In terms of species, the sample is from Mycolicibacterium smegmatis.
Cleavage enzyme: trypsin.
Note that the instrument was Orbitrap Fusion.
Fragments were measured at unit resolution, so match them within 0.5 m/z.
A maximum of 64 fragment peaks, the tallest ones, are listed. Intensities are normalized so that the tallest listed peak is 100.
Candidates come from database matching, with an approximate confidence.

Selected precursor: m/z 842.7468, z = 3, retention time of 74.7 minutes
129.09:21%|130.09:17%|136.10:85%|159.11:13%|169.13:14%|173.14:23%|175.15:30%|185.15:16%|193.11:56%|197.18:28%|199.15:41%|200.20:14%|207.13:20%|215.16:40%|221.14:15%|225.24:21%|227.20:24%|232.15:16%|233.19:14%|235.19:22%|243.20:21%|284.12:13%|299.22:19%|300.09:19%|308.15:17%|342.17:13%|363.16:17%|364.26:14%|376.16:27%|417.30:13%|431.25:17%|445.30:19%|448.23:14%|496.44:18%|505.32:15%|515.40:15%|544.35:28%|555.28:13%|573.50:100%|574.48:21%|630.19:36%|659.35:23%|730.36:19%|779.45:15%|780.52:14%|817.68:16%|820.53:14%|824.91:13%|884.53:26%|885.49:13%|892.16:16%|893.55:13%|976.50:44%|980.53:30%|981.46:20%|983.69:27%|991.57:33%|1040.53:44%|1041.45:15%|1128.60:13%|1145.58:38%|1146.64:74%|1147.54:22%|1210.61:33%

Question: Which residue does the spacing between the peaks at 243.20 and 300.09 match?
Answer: A residue mass of 57.02, that of glycine (G), matches the observed gap of 56.89.

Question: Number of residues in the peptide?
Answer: Residue count: 23.

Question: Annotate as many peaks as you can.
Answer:
175.15 y1
555.28 y5
779.45 y7
991.57 y9
1145.58 y11
573.50 y11²⁺
630.19 y12²⁺
817.68 y15²⁺
243.20 b2
300.09 b3
893.55 b8
1040.53 b9
225.24 b2-H2O
445.30 b4-H2O
215.16 a2
496.44 y9²⁺ or y14³⁺
136.10 imm Y
1041.45 b9 M+1

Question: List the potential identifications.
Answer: ELGYSETIFIDLPGPDSHTAHAR
Conf.: near certain